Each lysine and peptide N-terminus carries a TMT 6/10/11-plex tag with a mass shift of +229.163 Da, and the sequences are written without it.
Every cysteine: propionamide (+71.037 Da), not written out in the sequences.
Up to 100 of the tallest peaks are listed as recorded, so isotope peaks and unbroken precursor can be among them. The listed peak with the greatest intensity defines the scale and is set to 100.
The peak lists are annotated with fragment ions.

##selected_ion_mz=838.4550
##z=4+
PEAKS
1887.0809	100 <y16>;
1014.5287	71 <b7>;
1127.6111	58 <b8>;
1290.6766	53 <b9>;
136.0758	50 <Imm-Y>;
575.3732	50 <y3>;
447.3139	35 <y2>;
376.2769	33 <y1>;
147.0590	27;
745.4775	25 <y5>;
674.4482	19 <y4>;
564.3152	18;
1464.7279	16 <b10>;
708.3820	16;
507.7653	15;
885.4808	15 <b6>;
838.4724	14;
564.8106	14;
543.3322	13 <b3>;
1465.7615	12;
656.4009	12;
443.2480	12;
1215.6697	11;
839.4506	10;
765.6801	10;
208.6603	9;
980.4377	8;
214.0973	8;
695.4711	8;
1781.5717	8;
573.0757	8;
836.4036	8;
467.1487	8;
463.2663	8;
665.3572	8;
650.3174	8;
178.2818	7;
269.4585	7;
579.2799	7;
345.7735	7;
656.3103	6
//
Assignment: EAILNDEIYCPPETAVLLASYAVQAK, probability 90%
PTMs: only the fixed ones; Molecular formula: C146[13C]8H246N32[15N]2O46S; Monoisotopic mass: 3349.7885 Da; Error: +0.7 ppm; Bonds covered: 11 of 25; From protein: Radixin (Rdx, P26043); Neutral mass: 3349.791 Da; Residues whose order the peaks leave open: E1-I3, L4-D6, P11-Y21

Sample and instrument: Species: Mus musculus. Experimental condition: material: brain myelin; mixed conditions: wild type and FA2H knockout at 6, 13 and 17 months. Cleavage enzyme: trypsin. What were the spectra measured on? LTQ Orbitrap Velos. The peak lists were processed by MaxQuant, which moves fragments of known charge to their 1+ m/z.